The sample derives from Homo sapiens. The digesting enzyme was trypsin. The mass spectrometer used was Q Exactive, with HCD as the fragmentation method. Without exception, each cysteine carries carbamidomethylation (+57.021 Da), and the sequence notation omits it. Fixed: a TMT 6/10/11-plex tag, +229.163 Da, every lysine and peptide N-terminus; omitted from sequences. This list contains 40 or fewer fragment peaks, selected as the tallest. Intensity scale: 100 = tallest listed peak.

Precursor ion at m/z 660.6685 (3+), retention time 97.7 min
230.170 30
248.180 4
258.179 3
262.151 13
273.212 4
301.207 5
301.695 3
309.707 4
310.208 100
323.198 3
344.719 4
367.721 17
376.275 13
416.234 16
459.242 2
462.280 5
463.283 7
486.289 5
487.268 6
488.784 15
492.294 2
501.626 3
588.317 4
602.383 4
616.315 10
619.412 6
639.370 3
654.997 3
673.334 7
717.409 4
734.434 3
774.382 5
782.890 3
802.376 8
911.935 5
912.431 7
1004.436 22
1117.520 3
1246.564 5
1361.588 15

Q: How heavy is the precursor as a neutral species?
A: Subtract 1.00728 from the m/z and multiply the result by 3: 1978.984 Da.

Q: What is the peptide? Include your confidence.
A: ADAEGESDLEN[+0.9840]SRK (0.99)

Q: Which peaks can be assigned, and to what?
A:
376.28 y1+
619.41 y3+
310.21 y3++
734.43 y4+
367.72 y4++
488.78 y6++
782.89 y12++
301.21 b1+
416.23 b2+
487.27 b3+
616.32 b4+
673.33 b5+
802.38 b6+
1004.44 b8+
1117.52 b9+
1246.56 b10+
1361.59 b11+
258.18 y2-NH3++
602.38 y3-NH3+
301.70 y3-NH3++
717.41 y4-NH3+
273.21 a1+
588.32 a4+
774.38 a6+
655.00 precursor-NH3+++
230.17 tag ion